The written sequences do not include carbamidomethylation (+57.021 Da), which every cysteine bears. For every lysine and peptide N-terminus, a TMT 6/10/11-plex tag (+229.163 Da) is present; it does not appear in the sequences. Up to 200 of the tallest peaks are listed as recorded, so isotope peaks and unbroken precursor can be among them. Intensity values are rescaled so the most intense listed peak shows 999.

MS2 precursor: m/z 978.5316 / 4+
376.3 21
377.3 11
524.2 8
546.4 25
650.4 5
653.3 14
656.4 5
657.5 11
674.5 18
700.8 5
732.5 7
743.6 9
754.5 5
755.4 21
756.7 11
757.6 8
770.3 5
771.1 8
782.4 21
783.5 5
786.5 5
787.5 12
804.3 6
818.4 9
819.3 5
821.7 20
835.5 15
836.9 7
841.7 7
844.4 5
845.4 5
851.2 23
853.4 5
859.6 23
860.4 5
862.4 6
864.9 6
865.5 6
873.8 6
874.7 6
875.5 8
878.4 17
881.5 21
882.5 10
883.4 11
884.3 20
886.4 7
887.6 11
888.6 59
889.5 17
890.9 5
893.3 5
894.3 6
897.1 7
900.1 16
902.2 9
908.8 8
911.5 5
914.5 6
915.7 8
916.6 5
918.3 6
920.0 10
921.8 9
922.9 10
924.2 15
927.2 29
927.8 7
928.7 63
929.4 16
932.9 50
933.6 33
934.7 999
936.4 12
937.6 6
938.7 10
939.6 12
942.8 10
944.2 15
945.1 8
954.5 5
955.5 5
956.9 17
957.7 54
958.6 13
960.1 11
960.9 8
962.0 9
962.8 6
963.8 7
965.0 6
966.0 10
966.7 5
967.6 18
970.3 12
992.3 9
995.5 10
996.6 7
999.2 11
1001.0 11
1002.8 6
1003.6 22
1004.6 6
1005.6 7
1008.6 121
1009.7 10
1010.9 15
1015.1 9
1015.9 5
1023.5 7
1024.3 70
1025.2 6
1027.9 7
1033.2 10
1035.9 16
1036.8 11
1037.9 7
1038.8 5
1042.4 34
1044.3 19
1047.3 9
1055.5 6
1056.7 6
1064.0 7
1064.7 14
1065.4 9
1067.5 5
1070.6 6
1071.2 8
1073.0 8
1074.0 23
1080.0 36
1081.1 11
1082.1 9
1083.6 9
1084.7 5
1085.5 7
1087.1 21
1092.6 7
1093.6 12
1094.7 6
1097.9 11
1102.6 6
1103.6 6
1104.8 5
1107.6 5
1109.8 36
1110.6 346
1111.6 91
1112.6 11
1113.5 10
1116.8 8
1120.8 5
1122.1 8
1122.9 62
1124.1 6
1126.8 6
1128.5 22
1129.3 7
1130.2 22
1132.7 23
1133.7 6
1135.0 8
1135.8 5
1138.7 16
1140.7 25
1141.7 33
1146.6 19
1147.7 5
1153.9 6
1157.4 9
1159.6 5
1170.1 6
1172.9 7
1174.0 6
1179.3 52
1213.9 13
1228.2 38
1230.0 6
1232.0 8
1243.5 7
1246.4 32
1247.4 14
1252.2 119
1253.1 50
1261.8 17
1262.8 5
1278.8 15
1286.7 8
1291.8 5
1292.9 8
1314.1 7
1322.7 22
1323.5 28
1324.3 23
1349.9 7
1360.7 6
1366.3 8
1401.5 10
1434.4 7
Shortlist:
  FFEEVNDPAKNDSLEKVEEDTLQGLK: 99%
Modified residues: only the fixed ones | Mass error: -1.3 ppm | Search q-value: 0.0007 | Protein: Very long-chain specific acyl-CoA dehydrogenase, mitochondrial (Acadvl, P45953) | Protein positions: 112-137 | Taxon: Rattus norvegicus
Interpreted peaks: y_1 376.3 | y_3 546.4 | y_6 888.6 | y_7 1003.6 | y_8 1132.7 | y_11^2 859.6 | y_19^3 934.7 | b_4 782.4 | b_5 881.5 | b_7 1110.6 | b_20^3 1008.6 | b_4 13C 783.5 | b_5 13C 882.5 | y_6 13C 889.5 | y_7 13C 1004.6 | b_7 13C 1111.6 | y_8 13C 1133.7

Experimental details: Biological source: Rattus norvegicus. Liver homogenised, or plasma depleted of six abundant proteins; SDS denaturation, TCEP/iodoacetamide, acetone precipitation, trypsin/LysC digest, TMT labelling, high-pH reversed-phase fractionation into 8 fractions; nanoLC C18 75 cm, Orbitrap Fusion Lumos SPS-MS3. The sample: strain: Han Wistar (RjHan:WI); time: 12 weeks on diet; diet: CDAA and CSAA animals mixed in one TMT plex. The sample was digested using trypsin. The spectra come from Orbitrap Fusion Lumos, and fragmentation was by CID. Expect fragment mass errors of up to 0.5 m/z.